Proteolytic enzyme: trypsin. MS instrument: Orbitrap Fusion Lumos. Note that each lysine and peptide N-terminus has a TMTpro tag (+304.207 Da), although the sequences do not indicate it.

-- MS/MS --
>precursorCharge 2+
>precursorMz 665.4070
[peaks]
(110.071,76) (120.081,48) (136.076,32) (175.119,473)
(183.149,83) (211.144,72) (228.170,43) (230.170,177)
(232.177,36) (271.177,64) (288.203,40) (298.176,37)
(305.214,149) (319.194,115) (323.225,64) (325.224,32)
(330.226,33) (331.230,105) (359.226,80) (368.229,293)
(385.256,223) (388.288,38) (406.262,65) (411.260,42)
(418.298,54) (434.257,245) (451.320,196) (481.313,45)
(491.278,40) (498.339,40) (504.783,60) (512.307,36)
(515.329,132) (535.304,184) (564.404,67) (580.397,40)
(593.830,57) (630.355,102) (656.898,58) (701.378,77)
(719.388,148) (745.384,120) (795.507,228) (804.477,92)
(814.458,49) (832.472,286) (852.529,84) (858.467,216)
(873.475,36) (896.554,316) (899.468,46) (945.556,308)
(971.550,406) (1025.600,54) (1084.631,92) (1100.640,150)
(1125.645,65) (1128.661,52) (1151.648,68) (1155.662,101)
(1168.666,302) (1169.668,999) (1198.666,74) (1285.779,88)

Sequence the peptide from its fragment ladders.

The 2+ precursor ion, m/z 665.4070, has neutral mass 1328.799 Da.

y-ion ladder, read starting at the C-terminus, from H2O plus a proton (19.018):
y1 175.119: +156.101 = R
y2 288.203: +113.084 = L/I
y3 385.256: +97.053 = P
y4 498.339: +113.083 = L/I
y? 795.507: +297.168 = a gap, not read here
y? 896.554: +101.047 = T
Between the last y ion and the whole peptide (MH+): 433.25 = E with the terminal +304.21

Series: b; read from: N-terminus; start: a proton (1.007):
b1 434.257: +433.250 = E with the terminal +304.21
b2 535.304: +101.047 = T
b4 719.388: +184.084 = a gap consistent with P + S
b5 832.472: +113.084 = L/I
b6 945.556: +113.084 = L/I
Last b ion to MH+ minus water: 366.24 = a gap, not read here

Together the steps give ET(184.084 Da)LLPLR, with each open stretch written as its mass. Leu and Ile weigh the same, so both are written L.

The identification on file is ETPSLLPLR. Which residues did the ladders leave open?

PS weighs 184.085, for the gap of 184.084.
Peptide mass: 1328.799 Da (calculated).

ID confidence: firm, 99%
Matched peaks: 175.119 (y1) | 288.203 (y2) | 385.256 (y3) | 498.339 (y4) | 795.507 (y7) | 896.554 (y8) | 434.257 (b1) | 535.304 (b2) | 719.388 (b4) | 832.472 (b5) | 945.556 (b6) | 271.177 (y2-NH3) | 368.229 (y3-NH3) | 481.313 (y4-NH3) | 701.378 (b4-H2O) | 814.458 (b5-H2O) | 406.262 (a1) | 804.477 (a5) | 656.898 (precursor-NH3^2+) | 298.176 (internal PSL) | 411.260 (internal PSLL) | 305.214 (intact tag)